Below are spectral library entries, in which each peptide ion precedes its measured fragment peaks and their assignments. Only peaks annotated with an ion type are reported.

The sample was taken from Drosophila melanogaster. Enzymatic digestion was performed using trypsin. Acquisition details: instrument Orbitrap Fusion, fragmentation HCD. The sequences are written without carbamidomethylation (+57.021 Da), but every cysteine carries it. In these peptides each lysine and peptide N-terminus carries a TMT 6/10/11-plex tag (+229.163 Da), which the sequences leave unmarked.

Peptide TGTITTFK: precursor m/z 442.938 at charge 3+
  120.081	35 <imm. F>
  230.170	32 <intact tag>
  262.176	4 <y2^2>
  331.218	9 <b1>
  376.275	55 <y1>
  388.238	18 <b2>
  461.292	30 <a3>
  471.276	20 <b3-H2O>
  489.286	100 <b3>
  523.344	44 <y2>
  574.375	17 <a4>
  584.362	4 <b4-H2O>
  602.371	29 <b4>
  624.390	20 <y3>
  685.407	18 <b5-H2O>
  703.416	4 <b5>
  725.438	8 <y4>
Confidence: firm, 99%

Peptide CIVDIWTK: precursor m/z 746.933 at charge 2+
  159.092	38 <imm. W>
  230.170	100 <intact tag>
  362.205	26 <a1>
  376.275	60 <y1>
  390.200	56 <b1>
  475.288	21 <a2>
  477.324	24 <y2>
  503.285	46 <b2>
  602.352	27 <b3>
  663.402	40 <y3>
  717.379	90 <b4>
  738.423	10 <p-NH3^2>
  758.483	12 <y4-H2O>
  776.487	23 <y4>
  830.465	32 <b5>
  891.515	16 <y5>
  990.580	20 <y6>
Confidence: firm, 99%